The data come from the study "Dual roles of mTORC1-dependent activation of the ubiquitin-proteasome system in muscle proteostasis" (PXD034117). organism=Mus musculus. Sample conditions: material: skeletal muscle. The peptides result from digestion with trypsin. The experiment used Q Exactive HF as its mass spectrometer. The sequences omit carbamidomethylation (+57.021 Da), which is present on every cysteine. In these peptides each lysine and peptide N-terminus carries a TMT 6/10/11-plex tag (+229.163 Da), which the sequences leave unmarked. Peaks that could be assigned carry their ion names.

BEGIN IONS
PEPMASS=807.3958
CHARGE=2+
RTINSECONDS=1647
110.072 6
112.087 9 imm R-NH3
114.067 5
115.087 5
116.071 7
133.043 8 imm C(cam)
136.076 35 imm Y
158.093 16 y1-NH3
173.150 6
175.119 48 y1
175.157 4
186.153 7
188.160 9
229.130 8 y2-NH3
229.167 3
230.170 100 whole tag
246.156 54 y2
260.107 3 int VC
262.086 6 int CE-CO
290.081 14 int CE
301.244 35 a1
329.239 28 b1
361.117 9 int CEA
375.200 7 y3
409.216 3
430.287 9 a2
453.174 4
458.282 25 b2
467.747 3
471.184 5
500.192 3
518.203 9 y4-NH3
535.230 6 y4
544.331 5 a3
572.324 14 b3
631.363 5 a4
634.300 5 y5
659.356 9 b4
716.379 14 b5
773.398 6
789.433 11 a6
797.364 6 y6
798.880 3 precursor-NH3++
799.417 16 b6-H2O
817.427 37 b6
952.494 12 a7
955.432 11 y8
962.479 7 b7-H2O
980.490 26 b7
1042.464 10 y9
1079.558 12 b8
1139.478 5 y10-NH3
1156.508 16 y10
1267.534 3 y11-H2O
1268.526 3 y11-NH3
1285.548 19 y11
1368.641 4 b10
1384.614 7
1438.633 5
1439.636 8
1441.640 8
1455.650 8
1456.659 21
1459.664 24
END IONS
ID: VENSGTYVCEAR (0.99)
Calculated monoisotopic mass: 1612.7718 Da
Intensity explained: 81%
Bonds covered: 11 of 11
From protein: Titin (Ttn, A2ASS6)
Location: 5814-5825
Species: Mus musculus
Order not fixed by the main ion series: none